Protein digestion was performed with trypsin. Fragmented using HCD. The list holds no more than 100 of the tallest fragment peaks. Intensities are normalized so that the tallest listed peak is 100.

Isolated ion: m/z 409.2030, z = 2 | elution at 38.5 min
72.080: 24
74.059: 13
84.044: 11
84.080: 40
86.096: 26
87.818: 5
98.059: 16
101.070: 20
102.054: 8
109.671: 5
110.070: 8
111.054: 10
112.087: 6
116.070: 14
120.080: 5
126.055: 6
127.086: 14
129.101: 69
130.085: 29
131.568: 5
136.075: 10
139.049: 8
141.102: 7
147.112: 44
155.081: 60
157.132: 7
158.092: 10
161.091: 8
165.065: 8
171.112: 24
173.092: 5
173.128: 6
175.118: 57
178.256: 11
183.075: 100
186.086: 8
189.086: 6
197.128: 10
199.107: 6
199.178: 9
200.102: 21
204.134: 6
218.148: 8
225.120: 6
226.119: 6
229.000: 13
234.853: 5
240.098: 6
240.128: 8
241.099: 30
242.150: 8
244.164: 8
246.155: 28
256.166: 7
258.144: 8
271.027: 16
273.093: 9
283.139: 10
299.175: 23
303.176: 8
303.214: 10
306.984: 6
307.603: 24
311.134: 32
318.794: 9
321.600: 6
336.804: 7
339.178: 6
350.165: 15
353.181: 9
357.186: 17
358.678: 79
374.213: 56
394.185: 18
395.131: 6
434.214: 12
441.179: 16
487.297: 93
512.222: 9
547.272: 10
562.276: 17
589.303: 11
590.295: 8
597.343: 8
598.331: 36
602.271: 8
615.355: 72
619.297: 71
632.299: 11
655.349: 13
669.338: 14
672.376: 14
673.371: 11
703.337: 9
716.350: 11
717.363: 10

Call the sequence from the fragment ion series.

The neutral mass of the precursor (m/z 409.2030, 2+) is 816.391 Da.

From a start of water plus a proton (19.018), the y ions read from the C-terminal end:
y1 175.118: +156.100 = R
y2 303.176: +128.058 = Q
y3 434.214: +131.038 = M
y4 562.276: +128.062 = Q
y5 619.297: +57.021 = G
y6 716.350: +97.053 = P
MH+ minus the last y ion: 101.05 = T

Match: TPGQMQR, calculated mass 816.391 Da.

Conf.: firm
Peak annotations: y1 +R = 175.118; y2 +Q = 303.176; y3 +M = 434.214; y4 +Q = 562.276; y5 +G = 619.297; y6 +P = 716.350; y6^2+ = 358.678; b2 +TP = 199.107; y1-NH3 = 158.092; y5-NH3 = 602.271; y6-NH3^2+ = 350.165; a1 = 74.059; a2 = 171.112; immonium Q-NH3 = 84.044; immonium Q = 101.070; immonium R-NH3 = 112.087